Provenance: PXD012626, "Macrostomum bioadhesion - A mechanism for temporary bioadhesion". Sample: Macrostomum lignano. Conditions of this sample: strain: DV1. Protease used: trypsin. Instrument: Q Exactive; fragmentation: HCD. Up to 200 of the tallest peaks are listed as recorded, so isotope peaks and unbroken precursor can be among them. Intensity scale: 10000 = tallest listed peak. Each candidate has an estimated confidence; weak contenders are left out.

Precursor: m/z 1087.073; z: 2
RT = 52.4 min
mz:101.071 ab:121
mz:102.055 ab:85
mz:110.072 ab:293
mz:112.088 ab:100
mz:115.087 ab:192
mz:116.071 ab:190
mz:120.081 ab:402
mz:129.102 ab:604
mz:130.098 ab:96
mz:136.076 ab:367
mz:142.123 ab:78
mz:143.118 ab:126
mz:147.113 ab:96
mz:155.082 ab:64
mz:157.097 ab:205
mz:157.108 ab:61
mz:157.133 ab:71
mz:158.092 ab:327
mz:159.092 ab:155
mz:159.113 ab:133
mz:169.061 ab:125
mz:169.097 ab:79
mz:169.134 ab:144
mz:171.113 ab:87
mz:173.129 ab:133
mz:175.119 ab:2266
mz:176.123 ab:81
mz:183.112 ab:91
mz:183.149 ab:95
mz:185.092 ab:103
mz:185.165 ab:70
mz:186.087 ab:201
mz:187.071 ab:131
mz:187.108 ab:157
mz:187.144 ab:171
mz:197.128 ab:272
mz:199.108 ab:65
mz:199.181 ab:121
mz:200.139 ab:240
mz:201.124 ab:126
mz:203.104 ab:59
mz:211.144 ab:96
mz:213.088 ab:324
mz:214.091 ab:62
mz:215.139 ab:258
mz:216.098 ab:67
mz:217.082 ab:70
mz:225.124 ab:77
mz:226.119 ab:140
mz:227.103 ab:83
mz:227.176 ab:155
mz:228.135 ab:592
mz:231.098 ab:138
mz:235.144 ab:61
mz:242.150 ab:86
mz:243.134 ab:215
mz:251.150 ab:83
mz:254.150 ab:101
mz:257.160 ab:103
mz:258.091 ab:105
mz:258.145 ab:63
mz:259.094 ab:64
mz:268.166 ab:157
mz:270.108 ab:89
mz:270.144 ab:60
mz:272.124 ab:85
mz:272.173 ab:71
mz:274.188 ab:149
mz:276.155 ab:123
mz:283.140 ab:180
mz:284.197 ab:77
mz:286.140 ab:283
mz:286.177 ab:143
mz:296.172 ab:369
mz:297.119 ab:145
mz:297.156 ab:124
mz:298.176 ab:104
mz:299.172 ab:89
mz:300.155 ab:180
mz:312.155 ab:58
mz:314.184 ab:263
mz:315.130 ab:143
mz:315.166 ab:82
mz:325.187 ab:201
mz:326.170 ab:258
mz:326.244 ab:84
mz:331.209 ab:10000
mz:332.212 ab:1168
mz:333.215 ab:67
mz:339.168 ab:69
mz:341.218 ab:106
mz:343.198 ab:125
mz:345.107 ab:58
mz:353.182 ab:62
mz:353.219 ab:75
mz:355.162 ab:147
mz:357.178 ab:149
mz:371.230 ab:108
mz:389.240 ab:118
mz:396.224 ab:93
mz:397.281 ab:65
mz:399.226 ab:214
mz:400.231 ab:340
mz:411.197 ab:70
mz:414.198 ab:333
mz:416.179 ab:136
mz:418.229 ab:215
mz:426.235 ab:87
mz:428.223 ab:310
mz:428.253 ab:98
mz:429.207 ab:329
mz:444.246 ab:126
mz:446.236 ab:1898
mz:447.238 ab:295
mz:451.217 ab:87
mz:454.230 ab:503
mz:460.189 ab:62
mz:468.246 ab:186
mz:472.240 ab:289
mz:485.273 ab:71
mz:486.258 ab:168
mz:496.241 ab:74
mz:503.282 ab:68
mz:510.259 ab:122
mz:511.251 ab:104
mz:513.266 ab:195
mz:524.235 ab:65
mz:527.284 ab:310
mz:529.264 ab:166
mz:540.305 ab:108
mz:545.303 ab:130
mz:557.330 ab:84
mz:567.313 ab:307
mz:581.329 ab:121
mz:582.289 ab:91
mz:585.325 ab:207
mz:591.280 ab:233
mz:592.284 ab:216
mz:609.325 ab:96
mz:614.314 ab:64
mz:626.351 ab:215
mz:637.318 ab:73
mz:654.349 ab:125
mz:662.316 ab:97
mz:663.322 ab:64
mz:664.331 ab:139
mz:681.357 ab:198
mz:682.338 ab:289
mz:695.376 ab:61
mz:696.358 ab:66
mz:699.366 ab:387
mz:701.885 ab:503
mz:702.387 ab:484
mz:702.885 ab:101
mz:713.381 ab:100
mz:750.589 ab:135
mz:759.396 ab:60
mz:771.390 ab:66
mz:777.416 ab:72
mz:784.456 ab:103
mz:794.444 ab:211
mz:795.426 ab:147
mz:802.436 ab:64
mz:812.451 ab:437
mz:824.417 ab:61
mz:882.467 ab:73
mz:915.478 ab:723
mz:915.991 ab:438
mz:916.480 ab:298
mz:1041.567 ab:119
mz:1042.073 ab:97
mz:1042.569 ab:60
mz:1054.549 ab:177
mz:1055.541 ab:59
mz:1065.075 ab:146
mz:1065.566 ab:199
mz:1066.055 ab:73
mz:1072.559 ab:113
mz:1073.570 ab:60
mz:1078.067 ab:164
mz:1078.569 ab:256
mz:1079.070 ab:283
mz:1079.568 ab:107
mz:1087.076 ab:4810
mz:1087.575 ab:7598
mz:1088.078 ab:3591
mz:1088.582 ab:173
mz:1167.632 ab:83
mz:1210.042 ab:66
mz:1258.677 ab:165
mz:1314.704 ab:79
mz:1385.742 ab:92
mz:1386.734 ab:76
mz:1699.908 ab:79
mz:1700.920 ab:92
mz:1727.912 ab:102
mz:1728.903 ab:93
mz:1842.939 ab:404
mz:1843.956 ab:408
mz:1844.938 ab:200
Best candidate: LTEGQLEAFLRPC(cam)IVN(deam)GVR, probability 98%
PTMs: carbamidomethylation on C13 and deamidation on N16; Chemical formula: C95H157N27O29S; Monoisotopic mass: 2172.1361 Da; Intensity explained: 70%; Bonds covered: 9 of 18; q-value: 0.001; Precursor neutral mass: 2172.131 Da
Identified fragments: {"101.071": "imm Q", "102.055": "imm E", "112.088": "imm R-NH3", "120.081": "imm F", "129.102": "internal GV-CO", "157.097": "internal GV", "157.108": "y1-H2O", "158.092": "y1-NH3", "169.061": "internal EG-H2O", "175.119": "y1", "176.123": "y1 M+1", "186.087": "internal GQ", "187.071": "internal EG", "187.144": "a2", "197.128": "b2-H2O", "203.104": "internal TE-CO", "213.088": "internal TE-H2O", "214.091": "internal TE-H2O M+1", "215.139": "b2", "225.124": "internal LE-H2O", "231.098": "internal TE", "242.150": "internal QL", "243.134": "internal LE", "257.160": "y2-NH3", "258.091": "internal PC(cam)", "272.124": "internal VN(deam)G", "274.188": "y2", "297.119": "internal EGQ-H2O", "299.172": "internal GQL", "314.184": "y3-NH3", "315.130": "internal EGQ", "326.170": "b3-H2O", "331.209": "y3", "332.212": "y3 M+1", "333.215": "y3 M+2", "416.179": "internal TEGQ", "428.223": "y4-H2O", "429.207": "y4-NH3", "446.236": "y4", "447.238": "y4 M+1", "511.251": "b5-H2O", "529.264": "b5", "545.303": "y5", "701.885": "y12++", "702.387": "y12++ M+1", "702.885": "y12++ M+2", "771.390": "b7", "824.417": "b8-H2O", "915.478": "y8", "916.480": "y8 M+1", "1054.549": "y9-NH3", "1078.067": "precursor-H2O++", "1078.569": "precursor-NH3++", "1079.070": "precursor-NH3++ M+1", "1079.568": "precursor-NH3++ M+2", "1087.076": "precursor++", "1087.575": "precursor++ M+1", "1088.078": "precursor++ M+2", "1088.582": "precursor++ M+3", "1167.632": "y10-NH3", "1258.677": "b11", "1314.704": "y11-NH3", "1385.742": "y12-NH3", "1386.734": "y12-NH3 M+1", "1727.912": "b15", "1728.903": "b15 M+1", "1842.939": "b16", "1843.956": "b16 M+1"}